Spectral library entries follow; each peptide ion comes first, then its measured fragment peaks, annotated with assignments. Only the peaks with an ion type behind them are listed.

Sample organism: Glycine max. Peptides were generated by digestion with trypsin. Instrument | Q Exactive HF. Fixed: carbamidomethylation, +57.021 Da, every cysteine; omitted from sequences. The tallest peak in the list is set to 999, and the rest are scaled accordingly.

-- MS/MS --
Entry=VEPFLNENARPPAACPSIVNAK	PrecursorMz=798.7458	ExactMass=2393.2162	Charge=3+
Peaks
200.139 : 58 y2-H2O
201.123 : 999 a2
218.153 : 314 y2
229.118 : 475 b2
240.133 : 51 int(PAA)
298.176 : 80 a3
315.165 : 234 y3-NH3
332.193 : 702 y3
358.213 : 271 int(PFL)
414.237 : 65 y4-NH3
431.264 : 334 y4
472.254 : 81 int(PFLN)
497.220 : 61 int(PPAAC)
601.299 : 173 int(PFLNE)
612.831 : 58 y12++
690.865 : 66 y13++
722.710 : 87 y20+++
726.393 : 62 y14++
726.889 : 92 y14++ isotope
728.429 : 397 y7
783.414 : 98 y15++
847.932 : 76 y16++
904.964 : 379 y17++
905.460 : 543 y17++ isotope
942.483 : 276 y9-NH3
961.493 : 502 y18++
1035.047 : 71 y19++
1083.557 : 78 y20++
1084.059 : 189 y20++ isotope
1224.632 : 224 y12
Assignment confidence: secure

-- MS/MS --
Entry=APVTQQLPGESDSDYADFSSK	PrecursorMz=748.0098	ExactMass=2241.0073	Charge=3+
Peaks
155.081 : 493 int(PG)
157.060 : 149 int(SS-H2O)
169.096 : 194 b2
169.133 : 83 int(PV-CO)
175.071 : 178 int(SS)
185.056 : 56 int(SD-H2O)
197.128 : 91 int(PV)
203.066 : 329 int(SD)
207.113 : 65 int(YA-CO)
212.103 : 43 int(TQ-H2O)
216.134 : 41 y2-H2O
230.113 : 220 int(TQ)
234.145 : 471 y2
235.107 : 94 int(YA)
242.148 : 47 int(QL)
257.124 : 88 int(QQ)
263.102 : 42 int(DF)
268.165 : 153 b3
280.165 : 138 int(PVT-H2O)
284.124 : 991 int(PGE)
298.176 : 166 int(PVT)
321.177 : 619 y3
350.136 : 212 int(DYA)
351.203 : 145 b4-H2O
358.173 : 288 int(TQQ)
369.213 : 191 b4
370.210 : 75 int(QQL)
371.157 : 194 int(PGES)
405.128 : 47 int(SDSD)
426.236 : 206 int(PVTQ)
437.166 : 57 int(SDYA)
468.247 : 715 y4
471.254 : 120 int(TQQL)
479.261 : 86 b5-H2O
486.184 : 503 int(PGESD)
497.273 : 231 b5
573.217 : 86 int(PGESDS)
583.271 : 698 y5
607.322 : 53 b6-H2O
608.306 : 81 b6-NH3
625.329 : 887 b6
654.306 : 999 y6
710.414 : 329 a7
720.405 : 179 b7-H2O
721.393 : 285 b7-NH3
738.415 : 945 b7
752.805 : 81 y14++
817.369 : 830 y7
892.488 : 70 b9
932.399 : 369 y8
1019.431 : 561 y9
1134.458 : 254 y10
1204.475 : 64 y11-NH3
1221.501 : 306 y11
1407.563 : 212 y13
1486.591 : 80 y14-H2O
1504.602 : 68 y14
Assignment confidence: secure

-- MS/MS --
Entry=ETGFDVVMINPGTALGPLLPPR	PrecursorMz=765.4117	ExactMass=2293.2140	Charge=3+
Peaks
158.092 : 22 y1-NH3
171.149 : 148 int(VV-CO)
175.119 : 306 y1
177.102 : 70 int(GF-CO)
183.149 : 139 int(PL-CO)
199.144 : 131 int(VV)
203.103 : 36 a2
205.097 : 37 int(GF)
211.144 : 133 int(PL)
212.103 : 71 int(NP)
213.087 : 55 b2-H2O
228.134 : 120 int(IN)
231.116 : 34 int(VM)
235.108 : 284 int(FD-CO)
238.119 : 300 int(PGT-H2O)
245.131 : 62 int(MI)
255.146 : 50 y2-NH3
256.129 : 142 int(PGT)
263.103 : 46 int(FD)
268.165 : 72 int(LGP)
272.170 : 38 y2
314.172 : 48 int(DVV)
320.124 : 205 int(GFD)
324.228 : 36 int(PLL)
327.168 : 42 int(PGTA)
351.213 : 41 y3-H2O
352.200 : 264 y3-NH3
359.173 : 43 int(MIN)
369.224 : 777 y3
417.179 : 110 b4-H2O
421.174 : 124 int(TGFD)
445.212 : 48 int(DVVM)
482.310 : 225 y4
532.207 : 185 b5-H2O
595.392 : 59 y5
631.274 : 168 b6-H2O
649.281 : 51 b6
692.446 : 636 y6
730.342 : 67 b7-H2O
748.355 : 67 b7
749.467 : 999 y7
862.560 : 276 y8
933.588 : 152 y9
992.486 : 70 b9
1091.661 : 56 y11
1106.511 : 58 b10
1170.712 : 133 y12-H2O
1188.714 : 148 y12
Assignment confidence: secure

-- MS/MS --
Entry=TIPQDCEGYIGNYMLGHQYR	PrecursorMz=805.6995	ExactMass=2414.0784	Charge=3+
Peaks
171.112 : 22 int(IG)
172.072 : 42 int(GN)
175.119 : 192 y1
187.144 : 990 a2
195.087 : 47 int(GH)
198.124 : 105 int(PQ-CO)
215.139 : 101 b2
226.118 : 376 int(PQ)
244.093 : 54 int(QD)
250.119 : 55 int(NY-CO)
262.085 : 24 int(CE-CO)
266.123 : 25 int(HQ)
276.065 : 62 int(DC)
278.114 : 49 int(NY)
285.156 : 44 int(IGN)
290.080 : 50 int(CE)
302.157 : 32 y4++
330.665 : 44 y5++
335.135 : 63 int(GNY)
338.182 : 178 y2
341.145 : 301 int(PQD)
347.102 : 87 int(CEG)
387.096 : 23 int(DCE-H2O)
387.207 : 64 y6++
405.106 : 26 int(DCE)
449.212 : 41 y3-NH3
462.130 : 79 int(DCEG)
466.240 : 269 y3
501.178 : 111 int(PQDC)
534.259 : 45 y8++
603.299 : 204 y4
619.790 : 98 y10++
630.220 : 150 int(PQDCE)
643.297 : 65 y5-NH3
660.321 : 999 y5
676.332 : 50 y11++
687.240 : 193 int(PQDCEG)
734.328 : 61 y18+++
756.375 : 26 y6-NH3
773.406 : 689 y6
786.376 : 69 y13++
904.445 : 489 y7
988.425 : 52 y16++
1067.514 : 178 y8
1100.980 : 48 y18++
1181.555 : 131 y9
1238.573 : 567 y10
1334.631 : 23 y11-NH3
1351.661 : 205 y11
1514.714 : 63 y12
1571.732 : 102 y13
Assignment confidence: secure